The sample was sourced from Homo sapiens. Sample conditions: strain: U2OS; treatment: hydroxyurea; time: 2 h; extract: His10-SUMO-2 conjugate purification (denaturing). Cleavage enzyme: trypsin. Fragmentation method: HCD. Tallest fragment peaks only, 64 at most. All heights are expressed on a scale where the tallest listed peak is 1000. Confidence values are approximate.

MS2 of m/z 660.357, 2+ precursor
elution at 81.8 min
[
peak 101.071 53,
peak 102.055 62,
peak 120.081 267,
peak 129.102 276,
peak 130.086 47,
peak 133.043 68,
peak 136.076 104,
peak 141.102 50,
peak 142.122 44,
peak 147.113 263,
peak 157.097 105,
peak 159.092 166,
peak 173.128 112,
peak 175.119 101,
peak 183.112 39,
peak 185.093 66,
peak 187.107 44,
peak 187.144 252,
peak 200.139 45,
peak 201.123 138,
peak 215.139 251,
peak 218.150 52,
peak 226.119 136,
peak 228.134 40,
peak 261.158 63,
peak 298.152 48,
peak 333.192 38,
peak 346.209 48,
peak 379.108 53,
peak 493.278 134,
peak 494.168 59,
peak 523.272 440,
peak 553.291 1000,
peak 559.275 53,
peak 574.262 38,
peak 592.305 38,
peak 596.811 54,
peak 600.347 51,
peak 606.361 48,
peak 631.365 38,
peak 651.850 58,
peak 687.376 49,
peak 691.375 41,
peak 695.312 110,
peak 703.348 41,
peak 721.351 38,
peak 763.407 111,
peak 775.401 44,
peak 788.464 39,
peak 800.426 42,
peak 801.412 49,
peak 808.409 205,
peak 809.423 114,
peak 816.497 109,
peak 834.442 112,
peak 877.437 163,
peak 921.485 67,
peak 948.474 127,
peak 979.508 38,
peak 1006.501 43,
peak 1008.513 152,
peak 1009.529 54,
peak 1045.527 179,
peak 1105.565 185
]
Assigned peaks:
- 129.102: y1-H2O
- 130.086: y1-NH3
- 133.043: imm(C(cam))
- 147.113: y1
- 187.144: a2
- 200.139: y2-H2O
- 201.123: y2-NH3
- 215.139: b2
- 218.150: y2
- 379.108: int. C[+57.0215]SM
- 553.291: y10²⁺
- 651.850: parent-NH3²⁺
- 695.312: y6
- 808.409: y7
- 921.485: y8
- 1008.513: y9
- 1105.565: y10
Peptide candidates:
1. LTPSLLC[+57.0215]SMVAK	0.99
PTMs: carbamidomethylation on C7 | Molecular formula: C57H102N14O17S2 | Calculated mass: 1318.6989 Da | Explained intensity: 45% | Cleavages seen: 7 of 11 | Protein's organism: Homo sapiens | Order not shown by the fragments: L1-T2, C7-V10